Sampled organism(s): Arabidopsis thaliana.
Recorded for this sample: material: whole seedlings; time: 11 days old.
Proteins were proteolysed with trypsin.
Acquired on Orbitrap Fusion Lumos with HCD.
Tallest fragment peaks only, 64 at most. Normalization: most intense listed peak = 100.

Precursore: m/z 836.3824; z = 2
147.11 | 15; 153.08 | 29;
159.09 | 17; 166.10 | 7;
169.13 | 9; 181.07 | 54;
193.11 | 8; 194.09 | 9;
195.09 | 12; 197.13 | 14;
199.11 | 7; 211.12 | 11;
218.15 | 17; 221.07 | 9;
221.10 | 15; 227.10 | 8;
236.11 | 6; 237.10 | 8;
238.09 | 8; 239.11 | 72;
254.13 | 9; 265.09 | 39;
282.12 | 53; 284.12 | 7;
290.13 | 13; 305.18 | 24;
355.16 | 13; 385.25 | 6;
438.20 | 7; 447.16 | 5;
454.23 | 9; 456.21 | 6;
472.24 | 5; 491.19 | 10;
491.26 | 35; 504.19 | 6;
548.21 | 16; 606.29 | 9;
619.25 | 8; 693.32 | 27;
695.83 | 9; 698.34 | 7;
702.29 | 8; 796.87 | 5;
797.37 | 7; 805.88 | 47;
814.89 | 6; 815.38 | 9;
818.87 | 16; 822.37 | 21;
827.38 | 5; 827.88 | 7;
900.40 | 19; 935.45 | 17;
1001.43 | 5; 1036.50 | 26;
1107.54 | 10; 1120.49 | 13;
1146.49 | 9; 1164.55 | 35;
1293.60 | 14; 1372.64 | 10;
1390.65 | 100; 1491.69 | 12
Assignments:
* 147.11 = y1 +K
* 218.15 = y2 +A
* 305.18 = y3 +S
* 491.26 = y4 +W
* 606.29 = y5 +D
* 693.32 = y6 +S
* 822.37 = y7 +E
* 935.45 = y8 +L
* 1036.50 = y9 +T
* 1107.54 = y10 +A
* 1164.55 = y11 +G
* 1293.60 = y12 +E
* 1390.65 = y13 +P
* 695.83 = y13(2+)
* 1491.69 = y14 +T
* 181.07 = b1 +[Carbamyl]-H
* 282.12 = b2 +T
* 1372.64 = y13-H2O
* 153.08 = a1
* 254.13 = a2
* 827.38 = p-H2O(2+)
* 827.88 = p-NH3(2+)
* 199.11 = internal TP
* 227.10 = internal PE
* 284.12 = internal PEG
* 355.16 = internal PEGA
* 456.21 = internal PEGAT
* 159.09 = imm. W
Proposed peptide: [Carbamyl]-HTPEGATLESDWSAK, probability 90%
Calculated monoisotopic mass: 1670.7536 Da; Precursor mass error: -2.0 ppm; Backbone bonds with an ion: 14 of 14; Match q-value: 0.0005; Precursor neutral mass: 1670.750 Da